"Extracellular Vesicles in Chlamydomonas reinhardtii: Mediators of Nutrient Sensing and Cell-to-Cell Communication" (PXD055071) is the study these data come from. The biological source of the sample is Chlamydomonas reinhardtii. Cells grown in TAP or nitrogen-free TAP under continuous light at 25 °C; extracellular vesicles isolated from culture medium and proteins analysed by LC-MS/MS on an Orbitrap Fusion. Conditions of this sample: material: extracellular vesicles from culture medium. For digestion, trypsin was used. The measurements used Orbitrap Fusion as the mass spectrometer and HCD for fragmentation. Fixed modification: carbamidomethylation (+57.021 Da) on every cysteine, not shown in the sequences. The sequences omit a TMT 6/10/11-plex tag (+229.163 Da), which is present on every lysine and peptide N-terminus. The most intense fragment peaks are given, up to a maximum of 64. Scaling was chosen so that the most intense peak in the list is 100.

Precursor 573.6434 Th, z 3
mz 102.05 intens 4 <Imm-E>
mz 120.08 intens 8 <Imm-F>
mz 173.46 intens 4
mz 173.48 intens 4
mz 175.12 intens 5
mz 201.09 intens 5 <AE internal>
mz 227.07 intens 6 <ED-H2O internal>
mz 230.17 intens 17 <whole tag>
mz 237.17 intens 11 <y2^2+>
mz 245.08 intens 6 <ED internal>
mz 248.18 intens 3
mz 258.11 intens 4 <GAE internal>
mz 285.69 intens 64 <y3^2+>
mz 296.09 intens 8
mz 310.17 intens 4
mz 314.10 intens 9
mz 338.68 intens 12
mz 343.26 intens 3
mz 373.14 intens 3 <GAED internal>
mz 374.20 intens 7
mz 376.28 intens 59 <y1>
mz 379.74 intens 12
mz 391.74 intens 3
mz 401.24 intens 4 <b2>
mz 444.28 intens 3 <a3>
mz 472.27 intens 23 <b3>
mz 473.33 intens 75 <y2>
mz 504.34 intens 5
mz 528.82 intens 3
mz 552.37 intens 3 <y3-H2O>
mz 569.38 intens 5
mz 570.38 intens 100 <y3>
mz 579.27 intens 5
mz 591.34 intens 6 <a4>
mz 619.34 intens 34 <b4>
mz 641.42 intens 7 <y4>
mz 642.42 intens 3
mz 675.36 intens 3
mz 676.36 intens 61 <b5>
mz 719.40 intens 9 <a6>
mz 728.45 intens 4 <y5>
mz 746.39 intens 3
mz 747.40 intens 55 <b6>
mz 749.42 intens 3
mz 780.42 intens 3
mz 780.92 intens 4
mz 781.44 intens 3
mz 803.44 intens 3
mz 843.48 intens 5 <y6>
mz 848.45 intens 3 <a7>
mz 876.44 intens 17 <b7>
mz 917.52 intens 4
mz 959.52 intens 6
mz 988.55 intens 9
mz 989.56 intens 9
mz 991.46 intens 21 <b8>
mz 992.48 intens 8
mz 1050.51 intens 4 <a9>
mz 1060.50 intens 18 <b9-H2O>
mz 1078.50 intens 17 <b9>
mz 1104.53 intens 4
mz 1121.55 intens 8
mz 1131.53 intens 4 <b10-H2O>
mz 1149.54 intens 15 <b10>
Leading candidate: GNAFGAEDSAPPK
Match confidence: 99%
Elemental formula: C70[13C]8H121N17[15N]2O24
Calculated monoisotopic mass: 1717.9041 Da
Mass error: +2.5 ppm
Bonds covered: 11 of 12
Taxon: Chlamydomonas reinhardtii